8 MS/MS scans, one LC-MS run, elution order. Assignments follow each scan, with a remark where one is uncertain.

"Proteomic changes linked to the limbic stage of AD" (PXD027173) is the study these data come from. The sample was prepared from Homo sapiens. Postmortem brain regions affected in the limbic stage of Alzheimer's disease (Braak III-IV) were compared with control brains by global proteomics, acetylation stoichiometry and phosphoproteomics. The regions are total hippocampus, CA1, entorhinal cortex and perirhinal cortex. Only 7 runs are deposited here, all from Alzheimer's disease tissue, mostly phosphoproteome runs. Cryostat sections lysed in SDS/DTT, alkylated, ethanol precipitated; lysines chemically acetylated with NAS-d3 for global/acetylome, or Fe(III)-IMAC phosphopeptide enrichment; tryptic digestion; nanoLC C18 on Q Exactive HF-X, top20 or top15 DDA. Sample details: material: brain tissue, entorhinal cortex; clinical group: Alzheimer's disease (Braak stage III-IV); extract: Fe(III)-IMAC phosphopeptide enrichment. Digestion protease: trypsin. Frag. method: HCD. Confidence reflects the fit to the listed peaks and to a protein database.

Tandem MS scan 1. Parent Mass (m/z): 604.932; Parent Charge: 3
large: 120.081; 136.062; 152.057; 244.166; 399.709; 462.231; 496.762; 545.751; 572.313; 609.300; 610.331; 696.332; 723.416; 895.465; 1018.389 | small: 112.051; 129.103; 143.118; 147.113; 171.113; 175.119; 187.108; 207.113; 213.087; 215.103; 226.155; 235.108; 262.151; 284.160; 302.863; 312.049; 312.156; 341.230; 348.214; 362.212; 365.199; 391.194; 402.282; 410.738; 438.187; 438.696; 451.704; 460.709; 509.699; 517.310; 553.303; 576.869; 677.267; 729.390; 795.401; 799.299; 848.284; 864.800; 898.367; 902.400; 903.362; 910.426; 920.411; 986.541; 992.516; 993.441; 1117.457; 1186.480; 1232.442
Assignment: AVTHTS(ph)PEDVSFAESR
Estimated confidence: 0.80
Next best: AVTHT(ph)SPEDVSFAESR [0.15]; AVT(ph)HTSPEDVSFAESR [0.05]
Fragment annotation (best match):
696.332 y6
462.231 y4
1018.389 b9
609.300 y5
244.166 a3
120.081 Imm-F
262.151 y2
143.118 a2
391.194 y3
910.426 y8
509.699 b9^2
795.401 y7
1186.480 b11-H2O
903.362 b8
171.113 b2
175.119 y1
677.267 b6
460.709 b9-H3PO4^2
920.411 b9-H3PO4
1117.457 b10

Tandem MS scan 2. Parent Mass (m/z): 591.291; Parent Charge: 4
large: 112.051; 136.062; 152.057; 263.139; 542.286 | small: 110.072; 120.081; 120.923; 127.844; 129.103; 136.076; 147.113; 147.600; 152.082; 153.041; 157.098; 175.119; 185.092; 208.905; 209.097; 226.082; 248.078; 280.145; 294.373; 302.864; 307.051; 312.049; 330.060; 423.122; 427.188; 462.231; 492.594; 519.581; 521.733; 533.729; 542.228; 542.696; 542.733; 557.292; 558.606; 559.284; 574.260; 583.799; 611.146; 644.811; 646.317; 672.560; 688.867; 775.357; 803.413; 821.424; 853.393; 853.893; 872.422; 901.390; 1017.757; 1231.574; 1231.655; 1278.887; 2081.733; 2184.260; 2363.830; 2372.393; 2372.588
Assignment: RSDSQQAVKS(ph)PPLLESPDATR
Estimated confidence: 0.90
Molecular formula: C95H161N30O38P
Fragment annotation:
175.119 y1
583.799 b11-H3PO4^2
280.145 y5^2
688.867 b13-H3PO4^2
646.317 y6
559.284 y5
775.357 y7
872.422 b8
462.231 y4
574.260 b5

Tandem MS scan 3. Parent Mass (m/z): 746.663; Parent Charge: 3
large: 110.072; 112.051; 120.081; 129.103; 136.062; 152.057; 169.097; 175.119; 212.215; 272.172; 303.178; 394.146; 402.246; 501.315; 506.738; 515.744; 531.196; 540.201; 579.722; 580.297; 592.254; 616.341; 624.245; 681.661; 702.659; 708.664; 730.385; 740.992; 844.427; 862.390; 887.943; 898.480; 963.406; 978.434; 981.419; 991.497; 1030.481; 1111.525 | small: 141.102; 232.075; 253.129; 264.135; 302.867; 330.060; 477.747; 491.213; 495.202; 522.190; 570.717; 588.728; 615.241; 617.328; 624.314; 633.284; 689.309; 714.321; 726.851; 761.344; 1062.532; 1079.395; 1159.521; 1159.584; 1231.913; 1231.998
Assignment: ETRHS(ph)WDSPAFNNDVVQR
Estimated confidence: 0.60
Next best: ET(ph)RHSWDSPAFNNDVVQR [0.35]
Fragment annotation (best match):
991.497 y8
844.427 y7
580.297 y10^2
531.196 b8-H2O^2
730.385 y6
175.119 y1
501.315 y4
540.201 b8^2
110.072 Imm-H
624.245 b10^2
616.341 y5
579.722 b9-H2O^2
120.081 Imm-F
402.246 y3
303.178 y2
740.992 precursor-NH3^3
981.419 b8-H3PO4
1079.395 b8
1159.584 y10
1062.532 y9
588.728 b9^2
615.241 b10-H2O^2
491.213 b8-H3PO4^2

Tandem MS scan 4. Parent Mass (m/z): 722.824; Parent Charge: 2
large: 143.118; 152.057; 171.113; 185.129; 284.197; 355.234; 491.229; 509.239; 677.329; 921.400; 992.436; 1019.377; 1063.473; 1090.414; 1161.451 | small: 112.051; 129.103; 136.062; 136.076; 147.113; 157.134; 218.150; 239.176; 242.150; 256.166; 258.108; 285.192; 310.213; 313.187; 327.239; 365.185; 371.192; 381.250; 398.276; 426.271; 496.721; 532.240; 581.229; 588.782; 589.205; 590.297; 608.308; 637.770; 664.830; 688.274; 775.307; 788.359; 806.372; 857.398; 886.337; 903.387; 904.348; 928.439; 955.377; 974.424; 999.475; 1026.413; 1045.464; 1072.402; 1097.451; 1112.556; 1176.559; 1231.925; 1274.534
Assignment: GILAADESVGS(ph)M(ox)AK
Estimated confidence: 0.90
Next best: GILAADES(ph)VGSM(ox)AK [0.05]
Molecular formula: C56H98N15O25PS
Fragment annotation (best match):
284.197 b3
992.436 y10-H3PO4
171.113 b2
143.118 a2
1090.414 y10
1063.473 y11-H3PO4
921.400 y9-H3PO4
1161.451 y11
355.234 b4
1019.377 y9
185.129 internal-LA
491.229 y5-H3PO4
677.329 y7-H3PO4
806.372 y8-H3PO4
775.307 y7
157.134 internal-LA-CO
398.276 a5
588.782 y12-H3PO4^2
426.271 b5
147.113 y1
327.239 a4
1026.413 y10-CH4SO
371.192 internal-LAAD
365.185 y3
1176.559 y12-H3PO4
904.348 y8
532.240 y11-H3PO4^2
1274.534 y12
218.150 y2
1097.451 y11-CH4SO
886.337 y8-H2O
129.103 y1-H2O
256.166 internal-LAA
637.770 y12^2
590.297 y6-H3PO4
589.205 y5
581.229 y11^2
258.108 internal-AAD
496.721 y10-H3PO4^2
688.274 y6
955.377 y9-CH4SO
1072.402 y10-H2O

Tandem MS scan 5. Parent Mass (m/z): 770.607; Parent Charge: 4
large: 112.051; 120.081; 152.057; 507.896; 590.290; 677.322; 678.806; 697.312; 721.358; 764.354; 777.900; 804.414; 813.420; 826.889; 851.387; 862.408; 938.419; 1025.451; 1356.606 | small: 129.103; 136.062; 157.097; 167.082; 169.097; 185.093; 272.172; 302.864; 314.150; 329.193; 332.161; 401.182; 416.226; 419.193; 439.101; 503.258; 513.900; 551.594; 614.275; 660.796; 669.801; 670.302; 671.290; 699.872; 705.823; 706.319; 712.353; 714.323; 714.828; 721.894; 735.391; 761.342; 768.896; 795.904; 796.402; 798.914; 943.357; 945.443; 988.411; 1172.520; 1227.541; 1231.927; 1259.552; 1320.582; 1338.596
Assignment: SS(ph)PKEELHPAAPSQLAPSFSSSSSSSSGPR
Estimated confidence: 0.80
Next best: S(ph)SPKEELHPAAPSQLAPSFSSSSSSSSGPR [0.20]
Fragment annotation (best match):
678.806 y14^2
862.408 b16^2
813.420 b16-H3PO4^2
1356.606 y14
1025.451 y11
826.889 b15^2
938.419 y10
764.354 y8
851.387 y9
721.358 b14-H3PO4^2
677.322 y7
120.081 Imm-F
777.900 b15-H3PO4^2
590.290 y6
697.312 b13-H2O^2
167.082 internal-PS-H2O
1172.520 y12
419.193 internal-PSFS
761.342 b14-H2O^2
314.150 internal-PSF-H2O
185.093 internal-PS
1259.552 y13
614.275 b11^2
503.258 y5
329.193 y3
1338.596 y14-H2O
670.302 y14-H2O^2 13C
714.828 y15^2 13C
706.319 b13^2
332.161 internal-PSF
669.801 y14-H2O^2
157.097 internal-PS-CO
988.411 b8
1227.541 b11
416.226 y4
714.323 y15^2
272.172 y2
945.443 b18-H2O^2
551.594 b15^3
169.097 internal-PA
513.900 b14^3

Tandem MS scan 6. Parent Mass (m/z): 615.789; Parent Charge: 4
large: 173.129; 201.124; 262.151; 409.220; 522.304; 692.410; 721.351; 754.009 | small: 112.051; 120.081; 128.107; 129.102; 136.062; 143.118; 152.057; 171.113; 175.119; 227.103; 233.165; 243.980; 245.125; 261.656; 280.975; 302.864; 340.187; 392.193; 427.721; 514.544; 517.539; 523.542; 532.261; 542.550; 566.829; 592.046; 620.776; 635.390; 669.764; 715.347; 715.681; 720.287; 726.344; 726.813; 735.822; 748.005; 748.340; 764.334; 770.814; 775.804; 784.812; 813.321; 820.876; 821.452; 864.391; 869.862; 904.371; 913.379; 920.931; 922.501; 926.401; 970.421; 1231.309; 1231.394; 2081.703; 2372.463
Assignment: SLPELDRDKS(ph)DSDTEGLLFSR
Estimated confidence: 0.45
Next best: SLPELDRDKSDS(ph)DTEGLLFSR [0.40]
Fragment annotation (best match):
173.129 a2
409.220 y3
522.304 y4
754.009 y19^3
692.410 y6
201.124 b2
262.151 y2
120.081 Imm-F
913.379 b16^2
227.103 internal-PE
261.656 y4^2
175.119 y1
864.391 b16-H3PO4^2
635.390 y5
821.452 y7
922.501 y8
726.344 internal-PELDRD
143.118 internal-GL-CO
920.931 b17-H3PO4^2
392.193 y3-NH3
245.125 y2-NH3
340.187 internal-LPE
904.371 b16-H2O^2
171.113 internal-GL

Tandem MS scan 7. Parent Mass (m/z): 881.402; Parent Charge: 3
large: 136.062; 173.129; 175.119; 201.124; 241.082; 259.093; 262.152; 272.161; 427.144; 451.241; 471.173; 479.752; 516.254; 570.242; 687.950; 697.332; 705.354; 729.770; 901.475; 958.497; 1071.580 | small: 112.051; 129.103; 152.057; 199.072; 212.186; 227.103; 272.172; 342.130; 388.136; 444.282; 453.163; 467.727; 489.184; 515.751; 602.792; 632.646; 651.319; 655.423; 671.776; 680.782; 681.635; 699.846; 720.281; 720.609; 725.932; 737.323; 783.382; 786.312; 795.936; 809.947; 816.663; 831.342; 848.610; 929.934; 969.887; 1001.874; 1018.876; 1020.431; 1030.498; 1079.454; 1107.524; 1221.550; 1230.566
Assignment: ESFS(ph)PEEKEEGELIGPVGTGLDSR
Estimated confidence: 0.80
Next best: ES(ph)FSPEEKEEGELIGPVGTGLDSR [0.10]
Fragment annotation (best match):
958.497 y10
901.475 y9
175.119 y1
705.354 y7
451.241 y9^2
262.152 y2
1071.580 y11
479.752 y10^2
272.161 internal-TGL
729.770 b12^2
737.323 b13-H3PO4^2
680.782 b12-H3PO4^2
199.072 b2-H2O
786.312 b13^2

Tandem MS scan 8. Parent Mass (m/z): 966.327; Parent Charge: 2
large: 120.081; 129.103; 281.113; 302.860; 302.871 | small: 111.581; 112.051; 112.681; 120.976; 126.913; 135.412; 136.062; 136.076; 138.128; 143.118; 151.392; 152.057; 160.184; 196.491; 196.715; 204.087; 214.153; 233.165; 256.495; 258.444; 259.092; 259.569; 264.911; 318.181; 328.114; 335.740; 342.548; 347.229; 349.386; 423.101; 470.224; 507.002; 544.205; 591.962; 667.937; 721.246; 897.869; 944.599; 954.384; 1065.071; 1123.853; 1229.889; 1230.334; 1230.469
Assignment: EESEES(ph)DEDM(ox)GFGLFD
Estimated confidence: 0.35
Next best: EES(ph)EESDEDM(ox)GFGLFD [0.25]
Fragment annotation (best match):
120.081 Imm-F
281.113 y2
1230.469 y11-H3PO4
259.092 b2
328.114 b3-H2O
318.181 internal-FGL